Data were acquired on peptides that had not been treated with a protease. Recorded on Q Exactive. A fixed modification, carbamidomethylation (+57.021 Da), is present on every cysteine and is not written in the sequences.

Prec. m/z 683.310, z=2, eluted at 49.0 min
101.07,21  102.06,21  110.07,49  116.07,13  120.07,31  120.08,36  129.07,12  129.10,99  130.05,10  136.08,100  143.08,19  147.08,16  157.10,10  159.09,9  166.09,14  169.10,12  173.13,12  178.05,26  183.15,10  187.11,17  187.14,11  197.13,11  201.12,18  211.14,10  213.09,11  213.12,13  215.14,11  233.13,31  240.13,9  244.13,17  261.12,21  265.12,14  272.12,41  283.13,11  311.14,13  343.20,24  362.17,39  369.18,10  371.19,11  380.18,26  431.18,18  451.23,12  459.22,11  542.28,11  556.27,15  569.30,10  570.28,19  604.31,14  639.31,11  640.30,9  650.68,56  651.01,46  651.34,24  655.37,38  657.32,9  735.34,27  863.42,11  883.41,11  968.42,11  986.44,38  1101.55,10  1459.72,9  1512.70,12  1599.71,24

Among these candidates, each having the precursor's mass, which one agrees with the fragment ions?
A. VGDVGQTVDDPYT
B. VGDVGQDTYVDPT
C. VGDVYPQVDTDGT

Answer: A
b and y ions with a match: 9 for A, 5 for B and 4 for C.

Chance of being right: 0.99
Assigned peaks: y1 = 120.07, y2 = 283.13, y3 = 380.18, b2 = 157.10, b3 = 272.12, b4 = 371.19, b6 = 556.27, b7 = 657.32, b10 = 986.44, y1-H2O = 102.06, y2-H2O = 265.12, y3-H2O = 362.17, b7-H2O = 639.31, b7-NH3 = 640.30, b10-H2O = 968.42, a2 = 129.10, a3 = 244.13, a4 = 343.20, internal TVDD = 431.18, imm(Q) = 101.07, imm(Y) = 136.08